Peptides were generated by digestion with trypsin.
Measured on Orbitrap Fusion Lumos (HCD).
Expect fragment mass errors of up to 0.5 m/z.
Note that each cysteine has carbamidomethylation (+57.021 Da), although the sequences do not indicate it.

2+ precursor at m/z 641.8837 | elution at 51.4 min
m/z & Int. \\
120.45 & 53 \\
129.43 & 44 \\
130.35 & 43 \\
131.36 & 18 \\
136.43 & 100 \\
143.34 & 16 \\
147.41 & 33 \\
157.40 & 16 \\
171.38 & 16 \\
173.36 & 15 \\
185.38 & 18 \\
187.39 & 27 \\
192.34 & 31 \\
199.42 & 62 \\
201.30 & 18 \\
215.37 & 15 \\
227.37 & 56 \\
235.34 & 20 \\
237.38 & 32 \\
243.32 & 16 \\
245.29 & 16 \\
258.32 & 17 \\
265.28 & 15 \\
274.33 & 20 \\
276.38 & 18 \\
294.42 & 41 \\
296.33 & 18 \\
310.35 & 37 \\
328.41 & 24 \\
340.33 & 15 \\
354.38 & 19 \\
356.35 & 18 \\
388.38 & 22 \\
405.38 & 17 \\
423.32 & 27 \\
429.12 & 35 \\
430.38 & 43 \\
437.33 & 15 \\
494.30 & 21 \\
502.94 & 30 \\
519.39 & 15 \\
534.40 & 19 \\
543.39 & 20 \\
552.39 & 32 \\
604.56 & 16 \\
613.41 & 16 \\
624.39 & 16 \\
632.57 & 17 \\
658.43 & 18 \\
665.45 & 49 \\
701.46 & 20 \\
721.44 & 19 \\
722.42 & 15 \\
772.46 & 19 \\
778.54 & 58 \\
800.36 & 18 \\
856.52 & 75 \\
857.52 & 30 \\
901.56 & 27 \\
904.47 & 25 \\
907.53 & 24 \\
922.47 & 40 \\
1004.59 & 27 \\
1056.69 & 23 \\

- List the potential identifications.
  LITVPTDIPSVK (secure)

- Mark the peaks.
  147.41: y1, 430.38: y4, 543.39: y5, 658.43: y6, 856.52: y8, 429.12: y8^2+, 1056.69: y10, 227.37: b2, 328.41: b3, 310.35: b3-18, 199.42: a2, 857.52: y8 M+1

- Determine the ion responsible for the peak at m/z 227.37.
  You are looking at b2 at m/z 227.37, which corresponds to the first 2 residues (LI), charge 1+.

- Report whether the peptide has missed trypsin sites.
  Zero.